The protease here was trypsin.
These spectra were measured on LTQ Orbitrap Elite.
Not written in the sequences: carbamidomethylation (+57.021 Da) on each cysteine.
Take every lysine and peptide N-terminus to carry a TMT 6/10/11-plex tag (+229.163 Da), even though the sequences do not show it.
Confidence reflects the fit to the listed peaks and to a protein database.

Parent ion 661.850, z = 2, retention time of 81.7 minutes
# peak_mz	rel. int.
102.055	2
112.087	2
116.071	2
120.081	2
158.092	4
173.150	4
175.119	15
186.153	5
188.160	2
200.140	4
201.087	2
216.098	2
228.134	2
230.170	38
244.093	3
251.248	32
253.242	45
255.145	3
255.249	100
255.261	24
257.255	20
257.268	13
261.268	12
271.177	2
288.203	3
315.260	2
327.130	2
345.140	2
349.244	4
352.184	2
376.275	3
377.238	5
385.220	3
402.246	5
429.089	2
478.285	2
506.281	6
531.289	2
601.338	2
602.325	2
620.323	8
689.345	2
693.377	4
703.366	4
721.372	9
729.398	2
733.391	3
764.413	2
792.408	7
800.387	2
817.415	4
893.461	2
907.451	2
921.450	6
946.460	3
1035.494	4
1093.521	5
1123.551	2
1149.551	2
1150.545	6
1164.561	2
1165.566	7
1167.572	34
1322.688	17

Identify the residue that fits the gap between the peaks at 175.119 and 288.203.
The spacing of 113.084 matches leucine or isoleucine (L/I), whose residue mass is 113.084.

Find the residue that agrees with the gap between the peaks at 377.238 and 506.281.
The residue matching the gap of 129.043 is glutamate (E), residue mass 129.043.

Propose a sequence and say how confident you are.
FENTAENLR - 99%

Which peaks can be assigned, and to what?
y1	175.119
y2	288.203
y3	402.246
y4	531.289
y5	602.325
y6	703.366
y7	817.415
y8	946.460
b1	377.238
b2	506.281
b3	620.323
b4	721.372
b5	792.408
b6	921.450
b7	1035.494
y1-NH3	158.092
y2-NH3	271.177
y3-NH3	385.220
y7-NH3	800.387
a1	349.244
a2	478.285
a4	693.377
a5	764.413
a6	893.461
precursor	1322.688
imm(E)	102.055
imm(R-NH3)	112.087
imm(F)	120.081
cleaved tag	230.170

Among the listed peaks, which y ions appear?
y1, y2, y3, y4, y5, y6, y7 and y8.